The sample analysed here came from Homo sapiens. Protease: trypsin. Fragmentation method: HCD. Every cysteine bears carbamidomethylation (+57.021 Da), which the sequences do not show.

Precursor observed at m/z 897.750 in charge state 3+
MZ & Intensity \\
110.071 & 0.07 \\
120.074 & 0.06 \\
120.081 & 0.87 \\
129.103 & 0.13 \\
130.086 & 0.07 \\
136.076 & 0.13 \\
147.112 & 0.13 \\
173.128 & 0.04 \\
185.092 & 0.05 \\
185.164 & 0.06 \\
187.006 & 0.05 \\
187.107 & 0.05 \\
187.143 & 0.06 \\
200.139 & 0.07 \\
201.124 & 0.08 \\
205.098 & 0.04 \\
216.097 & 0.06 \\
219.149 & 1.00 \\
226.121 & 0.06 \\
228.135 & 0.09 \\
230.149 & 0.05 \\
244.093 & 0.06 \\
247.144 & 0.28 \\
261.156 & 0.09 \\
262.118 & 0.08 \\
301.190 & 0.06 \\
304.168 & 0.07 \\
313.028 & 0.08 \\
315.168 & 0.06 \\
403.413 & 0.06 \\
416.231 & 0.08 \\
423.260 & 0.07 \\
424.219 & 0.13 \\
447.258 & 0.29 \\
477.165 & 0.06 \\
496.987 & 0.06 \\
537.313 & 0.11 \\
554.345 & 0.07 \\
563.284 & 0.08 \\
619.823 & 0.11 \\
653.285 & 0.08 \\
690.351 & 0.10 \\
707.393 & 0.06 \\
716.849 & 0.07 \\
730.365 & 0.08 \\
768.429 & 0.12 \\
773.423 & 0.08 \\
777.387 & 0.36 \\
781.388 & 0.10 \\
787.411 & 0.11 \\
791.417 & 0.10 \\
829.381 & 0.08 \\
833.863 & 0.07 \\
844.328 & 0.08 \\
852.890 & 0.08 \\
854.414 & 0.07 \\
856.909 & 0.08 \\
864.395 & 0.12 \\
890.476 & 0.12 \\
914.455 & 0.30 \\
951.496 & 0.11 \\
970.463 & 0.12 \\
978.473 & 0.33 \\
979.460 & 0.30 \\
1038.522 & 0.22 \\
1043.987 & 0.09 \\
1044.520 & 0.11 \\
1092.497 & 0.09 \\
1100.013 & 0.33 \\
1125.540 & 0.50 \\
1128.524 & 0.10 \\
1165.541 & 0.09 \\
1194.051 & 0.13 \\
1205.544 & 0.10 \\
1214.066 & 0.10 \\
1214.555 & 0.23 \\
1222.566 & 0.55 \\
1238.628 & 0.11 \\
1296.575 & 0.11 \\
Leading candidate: VFGGMNEENMTELLSSGLKNDYNK as its M+1 isotope
Confidence: fairly high, 90%
Modifications: none
Backbone bonds with an ion: 16 of 23
Stretches of unproven order: N6-E7, E8-M10, T11-L13, G17-L18, N20-D21
Peak labels: a2 219.149, imm F 120.081, y22++ 1222.566, y10 1125.540, y19++ 1100.013, y17++ 978.473, b2 247.144, y9 1038.522, y1-H2O 129.103, y1 147.112, y21++ 1194.051, imm Y 136.076, y3 424.219, y23+++ 864.395, y8 951.496, y11 1238.628, y11++ 619.823, y6 781.388, y14++ 791.417, y22-NH3++ 1214.066, y2 261.156, y20++ 1165.541, y5 653.285, internal LS 201.124, internal FGG 262.118, y10++ 563.284, b3 304.168, y1-NH3 130.086, internal NE 244.093, internal NE-CO 216.097, internal FG 205.098, internal LS-CO 173.128